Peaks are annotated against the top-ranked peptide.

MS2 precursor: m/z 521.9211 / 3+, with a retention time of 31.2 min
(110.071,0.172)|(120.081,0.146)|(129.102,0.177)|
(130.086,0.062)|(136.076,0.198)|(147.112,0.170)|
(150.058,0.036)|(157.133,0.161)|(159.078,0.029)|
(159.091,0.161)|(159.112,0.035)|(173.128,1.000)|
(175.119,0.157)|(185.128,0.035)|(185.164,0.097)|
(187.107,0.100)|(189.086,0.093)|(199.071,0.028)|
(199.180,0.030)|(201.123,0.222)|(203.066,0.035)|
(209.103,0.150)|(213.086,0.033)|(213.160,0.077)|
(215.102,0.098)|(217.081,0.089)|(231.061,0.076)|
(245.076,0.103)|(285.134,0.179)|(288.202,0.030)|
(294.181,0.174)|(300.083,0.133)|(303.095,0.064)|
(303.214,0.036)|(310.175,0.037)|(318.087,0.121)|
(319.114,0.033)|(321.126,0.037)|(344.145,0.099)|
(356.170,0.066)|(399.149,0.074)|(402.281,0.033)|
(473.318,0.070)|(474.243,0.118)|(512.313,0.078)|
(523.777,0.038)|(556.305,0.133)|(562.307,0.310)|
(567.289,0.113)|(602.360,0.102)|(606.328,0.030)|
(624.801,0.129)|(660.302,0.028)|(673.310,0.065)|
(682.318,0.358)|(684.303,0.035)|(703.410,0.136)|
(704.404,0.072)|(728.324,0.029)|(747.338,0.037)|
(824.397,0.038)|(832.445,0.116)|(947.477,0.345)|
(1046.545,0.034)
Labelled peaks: 175.119 (y1 +R), 303.214 (y2 +K), 402.281 (y3 +V), 473.318 (y4 +A), 602.360 (y5 +E), 703.410 (y6 +T), 832.445 (y7 +E), 947.477 (y8 +D), 474.243 (y8++), 1046.545 (y9 +V), 523.777 (y9++), 567.289 (y10++ +S), 624.801 (y11++ +D), 682.318 (y12++ +D), 201.123 (b2 +SL), 673.310 (y12-H2O++), 173.128 (a2), 159.112 (internal SV-CO), 187.107 (internal SV), 203.066 (internal DS), 215.102 (internal VD), 217.081 (internal DE-CO), 231.061 (internal DD), 245.076 (internal DE), 344.145 (internal LDD)
Putative peptide: SLDDSVDETEAVKR - 99%
Mass error: -0.6 ppm
Share of listed intensity explained: 51%
Bonds covered: 12 of 13
Protein: Serrate RNA effector molecule homolog (SRRT, Q9BXP5)
Residues: 158-171
Protein's organism: Homo sapiens

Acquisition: organism=Homo sapiens. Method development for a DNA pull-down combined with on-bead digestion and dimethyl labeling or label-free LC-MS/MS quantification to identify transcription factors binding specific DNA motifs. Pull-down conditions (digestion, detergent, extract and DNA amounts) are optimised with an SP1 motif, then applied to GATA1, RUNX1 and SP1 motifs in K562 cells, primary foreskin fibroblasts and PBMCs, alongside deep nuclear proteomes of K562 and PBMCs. The sample: strain: K562; treatment: none (nuclear proteome); extract: nuclear extract, FASP digest; method: label-free, SAX fractionation; fraction: SAX pH 5. Tandem mass spectra were obtained by HCD.